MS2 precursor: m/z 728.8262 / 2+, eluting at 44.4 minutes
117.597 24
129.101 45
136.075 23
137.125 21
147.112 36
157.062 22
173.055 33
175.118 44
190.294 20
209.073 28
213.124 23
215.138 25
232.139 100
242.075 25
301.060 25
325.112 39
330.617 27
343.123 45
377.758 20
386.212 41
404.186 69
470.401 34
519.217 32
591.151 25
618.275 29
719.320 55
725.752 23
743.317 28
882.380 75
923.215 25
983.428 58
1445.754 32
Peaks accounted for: imm(Y) (136.075), b2 (173.055), y1 (175.118), int(TL) (215.138), y2 (232.139), b3-H2O (242.075), b4-H2O (343.123), y4 (404.186), y5 (519.217), y6 (618.275), y7 (719.320), y8 (882.380), y9 (983.428)
Potential peptides:
1. DGSTLTYTVN[Deamidated]GDGR	near certain, 99%
Calculated monoisotopic mass: 1455.6478 Da
Matched intensity: 53%
Cleavages seen: 9 of 13
Stretches of unproven order: D1-G2, S3-L5, G11-D12

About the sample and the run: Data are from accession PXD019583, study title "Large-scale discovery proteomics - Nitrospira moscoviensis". The analysed material came from Nitrospira moscoviensis. Sample conditions: run type: fraction series; strain: M-1; genome: NZ_CP011801.1; material: cells; medium: NOB mineral salts medium with nitrite; setting: membrane bioreactor, steady state; extract: soluble protein fraction, high pH reversed-phase fractionated; fraction: high pH fraction 2. Digestion was done with trypsin. What were the spectra measured on? Q Exactive.